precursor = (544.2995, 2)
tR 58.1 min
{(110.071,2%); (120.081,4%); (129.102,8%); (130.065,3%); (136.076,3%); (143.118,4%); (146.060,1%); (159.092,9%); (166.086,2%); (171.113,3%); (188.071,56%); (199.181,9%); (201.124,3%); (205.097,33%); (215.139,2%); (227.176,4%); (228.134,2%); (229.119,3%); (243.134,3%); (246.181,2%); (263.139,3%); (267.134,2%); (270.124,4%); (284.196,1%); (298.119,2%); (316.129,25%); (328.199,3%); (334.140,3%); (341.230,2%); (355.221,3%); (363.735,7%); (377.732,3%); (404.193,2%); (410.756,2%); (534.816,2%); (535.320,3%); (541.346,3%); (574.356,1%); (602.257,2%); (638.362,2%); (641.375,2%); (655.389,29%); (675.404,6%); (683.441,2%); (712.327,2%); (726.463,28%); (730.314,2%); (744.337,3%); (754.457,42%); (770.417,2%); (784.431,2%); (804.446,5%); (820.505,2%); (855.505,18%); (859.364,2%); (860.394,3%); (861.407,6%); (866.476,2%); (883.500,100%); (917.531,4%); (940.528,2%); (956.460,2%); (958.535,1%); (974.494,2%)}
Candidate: IARVTNVEW, probability 0.99
Elemental formula: C49H78N14O14; Theoretical neutral mass: 1086.5822 Da; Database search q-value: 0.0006; Protein match: Apoptosis-associated speck-like protein containing a CARD (PYCARD, Q9ULZ3); Location: 123-131
Ion assignments: 205.097: y1+; 334.140: y2+; 341.230: b3+; 541.346: b5+; 655.389: b6+; 328.199: b6++; 754.457: b7+; 377.732: b7++; 883.500: b8+; 316.129: y2-H2O+; 638.362: b6-NH3+; 866.476: b8-NH3+; 726.463: a7+; 855.505: a8+; 201.124: internal VT; 229.119: internal VE; 159.092: W immonium

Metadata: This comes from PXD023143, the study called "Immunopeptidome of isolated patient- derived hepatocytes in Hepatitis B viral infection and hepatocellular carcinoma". The sample originates from Homo sapiens. Experimental condition: extract: HLA-I bound peptides (immunoprecipitation). Prep note: protease digestion skipped. Fragmentation was carried out by HCD, with Orbitrap Fusion Lumos as the instrument.